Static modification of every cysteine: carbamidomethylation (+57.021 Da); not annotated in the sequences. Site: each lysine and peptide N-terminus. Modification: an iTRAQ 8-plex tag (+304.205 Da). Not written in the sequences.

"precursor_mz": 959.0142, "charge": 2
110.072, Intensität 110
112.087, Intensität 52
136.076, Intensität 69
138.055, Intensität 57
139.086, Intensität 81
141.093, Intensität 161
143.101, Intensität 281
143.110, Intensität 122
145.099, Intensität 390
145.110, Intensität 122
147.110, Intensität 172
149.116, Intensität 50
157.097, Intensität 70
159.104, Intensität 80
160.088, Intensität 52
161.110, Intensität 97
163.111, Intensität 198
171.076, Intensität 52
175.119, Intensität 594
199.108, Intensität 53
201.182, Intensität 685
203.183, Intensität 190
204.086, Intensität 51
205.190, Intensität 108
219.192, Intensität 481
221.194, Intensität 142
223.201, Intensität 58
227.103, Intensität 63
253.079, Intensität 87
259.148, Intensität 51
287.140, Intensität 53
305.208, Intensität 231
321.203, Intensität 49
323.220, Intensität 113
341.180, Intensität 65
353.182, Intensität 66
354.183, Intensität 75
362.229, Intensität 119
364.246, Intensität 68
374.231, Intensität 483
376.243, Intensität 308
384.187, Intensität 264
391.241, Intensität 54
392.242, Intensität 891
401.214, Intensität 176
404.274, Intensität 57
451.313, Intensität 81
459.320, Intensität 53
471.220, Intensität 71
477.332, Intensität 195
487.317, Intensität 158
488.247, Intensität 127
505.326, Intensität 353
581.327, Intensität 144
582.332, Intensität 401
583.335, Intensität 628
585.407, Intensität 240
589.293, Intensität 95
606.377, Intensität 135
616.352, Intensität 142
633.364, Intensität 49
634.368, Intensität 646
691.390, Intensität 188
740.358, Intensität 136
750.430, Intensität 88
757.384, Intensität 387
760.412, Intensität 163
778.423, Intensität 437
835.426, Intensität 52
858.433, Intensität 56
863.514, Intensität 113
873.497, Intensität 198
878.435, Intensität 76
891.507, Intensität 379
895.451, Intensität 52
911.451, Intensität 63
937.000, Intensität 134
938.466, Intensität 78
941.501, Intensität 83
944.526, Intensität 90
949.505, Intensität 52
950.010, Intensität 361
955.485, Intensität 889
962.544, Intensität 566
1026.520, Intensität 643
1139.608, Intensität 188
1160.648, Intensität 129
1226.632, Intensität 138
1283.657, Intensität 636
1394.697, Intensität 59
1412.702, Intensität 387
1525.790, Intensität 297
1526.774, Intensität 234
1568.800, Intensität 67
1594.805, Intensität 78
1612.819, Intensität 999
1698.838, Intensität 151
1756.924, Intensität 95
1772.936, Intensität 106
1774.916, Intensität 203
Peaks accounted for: {"imm R-NH3": 112.087, "y1": 175.119, "internal-PT": 199.108, "internal-PE": 227.103, "a1": 364.246, "y3-NH3": 384.187, "b1": 392.242, "y3": 401.214, "y4-NH3": 471.220, "a2": 477.332, "b2-H2O": 487.317, "y4": 488.247, "b2": 505.326, "y5": 589.293, "a3": 606.377, "b3-H2O": 616.352, "b3": 634.368, "b4": 691.390, "y7-NH3": 740.358, "a5": 750.430, "y7": 757.384, "b5-H2O": 760.412, "b5": 778.423, "y8": 858.433, "a6": 863.514, "b6-H2O": 873.497, "b6": 891.507, "y9-NH3": 938.466, "b7-H2O": 944.526, "prec-H2O^2": 950.010, "y9": 955.485, "b7": 962.544, "y10": 1026.520, "y11": 1139.608, "b9": 1160.648, "y12": 1226.632, "y13": 1283.657, "y14-H2O": 1394.697, "y14": 1412.702, "y15": 1525.790}
First choice: SLEGSIAPTPATSPER, 0.99
Elemental formula: C75[13C]7H137N22[15N]O29
Calculated mass: 1916.0158 Da
Backbone bonds with an ion: 13 of 15
Protein: Alpha-tubulin N-acetyltransferase (C7M84_021423, A0A423U8T1)
Location: 381-396
Organism: Penaeus vannamei
Stretches of unproven order: P10-A11, P14-E15

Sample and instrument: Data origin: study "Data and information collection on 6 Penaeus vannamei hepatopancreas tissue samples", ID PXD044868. The sample was sourced from Penaeus vannamei. Hepatopancreas protein extraction, iTRAQ labelling of pooled subgroups (3 per group), LC-MS/MS on a Q Exactive HF. The sample: material: hepatopancreas; treatment: white spot syndrome virus infection; time: 12 h post infection. Protein digestion was performed with trypsin. Instrument of acquisition: Q Exactive HF.